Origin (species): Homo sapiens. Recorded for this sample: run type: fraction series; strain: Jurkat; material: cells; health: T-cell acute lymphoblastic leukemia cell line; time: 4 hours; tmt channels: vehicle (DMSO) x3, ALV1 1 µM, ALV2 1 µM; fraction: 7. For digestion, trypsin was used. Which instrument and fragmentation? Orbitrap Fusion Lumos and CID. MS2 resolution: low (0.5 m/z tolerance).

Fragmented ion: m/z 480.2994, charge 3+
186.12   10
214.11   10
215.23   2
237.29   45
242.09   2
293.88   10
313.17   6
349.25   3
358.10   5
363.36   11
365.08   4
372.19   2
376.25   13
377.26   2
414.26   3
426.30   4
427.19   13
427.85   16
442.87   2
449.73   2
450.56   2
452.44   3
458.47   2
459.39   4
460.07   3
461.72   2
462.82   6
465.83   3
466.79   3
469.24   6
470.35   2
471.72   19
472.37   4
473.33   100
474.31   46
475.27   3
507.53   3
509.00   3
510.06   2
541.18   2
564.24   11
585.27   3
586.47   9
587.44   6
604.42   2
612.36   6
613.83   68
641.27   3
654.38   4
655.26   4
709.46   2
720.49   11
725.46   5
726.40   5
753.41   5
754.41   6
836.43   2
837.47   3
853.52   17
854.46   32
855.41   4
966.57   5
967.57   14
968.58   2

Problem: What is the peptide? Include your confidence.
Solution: NVVLDALQLPK(tmt) (firm)

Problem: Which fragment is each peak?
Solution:
473.33	y2
613.83	y9^2
237.29	y2^2
853.52	b8
376.25	y1
427.19	b8^2
363.36	b7^2
564.24	y8^2
214.11	b2
293.88	y3^2
186.12	a2
586.47	y3
313.17	b3
612.36	b6
966.57	b9
725.46	b7
426.30	b4
414.26	y5^2
507.53	y7^2
377.26	y1 M+1

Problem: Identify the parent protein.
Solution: F-box/LRR-repeat protein 18 (FBXL18, Q96ME1), residues 289 to 299.

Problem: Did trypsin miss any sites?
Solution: Count: 0.

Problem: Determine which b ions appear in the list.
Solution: b2, b3, b4, b6, b7, b8 and b9.